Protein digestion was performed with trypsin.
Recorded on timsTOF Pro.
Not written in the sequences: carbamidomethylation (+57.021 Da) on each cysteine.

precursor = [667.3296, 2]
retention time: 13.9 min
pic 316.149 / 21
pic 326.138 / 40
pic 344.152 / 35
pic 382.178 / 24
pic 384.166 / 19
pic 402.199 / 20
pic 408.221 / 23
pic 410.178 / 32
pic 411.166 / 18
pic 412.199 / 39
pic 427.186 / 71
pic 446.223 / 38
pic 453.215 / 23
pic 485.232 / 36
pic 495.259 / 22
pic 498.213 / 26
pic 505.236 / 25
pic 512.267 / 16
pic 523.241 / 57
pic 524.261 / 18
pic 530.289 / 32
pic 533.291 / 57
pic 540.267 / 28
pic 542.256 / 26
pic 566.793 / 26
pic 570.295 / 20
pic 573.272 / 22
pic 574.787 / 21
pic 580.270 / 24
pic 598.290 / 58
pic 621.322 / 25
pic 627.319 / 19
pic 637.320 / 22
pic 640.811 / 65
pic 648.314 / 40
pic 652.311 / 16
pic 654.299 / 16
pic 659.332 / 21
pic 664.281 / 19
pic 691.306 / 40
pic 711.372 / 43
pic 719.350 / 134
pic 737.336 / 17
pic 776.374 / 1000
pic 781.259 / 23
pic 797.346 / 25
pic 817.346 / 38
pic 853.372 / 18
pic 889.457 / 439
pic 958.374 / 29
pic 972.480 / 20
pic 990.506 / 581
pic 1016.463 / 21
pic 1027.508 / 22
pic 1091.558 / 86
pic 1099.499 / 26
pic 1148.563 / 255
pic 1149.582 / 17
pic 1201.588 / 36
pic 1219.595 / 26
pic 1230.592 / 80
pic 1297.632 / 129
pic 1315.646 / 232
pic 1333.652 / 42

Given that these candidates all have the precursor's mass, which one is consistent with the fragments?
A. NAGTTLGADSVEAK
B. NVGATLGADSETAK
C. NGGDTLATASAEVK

Choice A (NAGTTLGADSVEAK). Count of matched b and y ions: 11 for A, 2 for B and 2 for C.

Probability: 99%
Assigned peaks:
- SVE internal, 316.149
- b4-H2O, 326.138
- b4, 344.152
- b5-H2O, 427.186
- y5, 533.291
- b6-H2O, 540.267
- y12²⁺, 574.787
- b7-NH3, 598.290
- y6, 648.314
- y7, 719.350
- y8, 776.374
- y9, 889.457
- y10-H2O, 972.480
- y10, 990.506
- y11, 1091.558
- b12-NH3, 1099.499
- y12, 1148.563
- y13-H2O, 1201.588
- y13, 1219.595
- p, 1333.652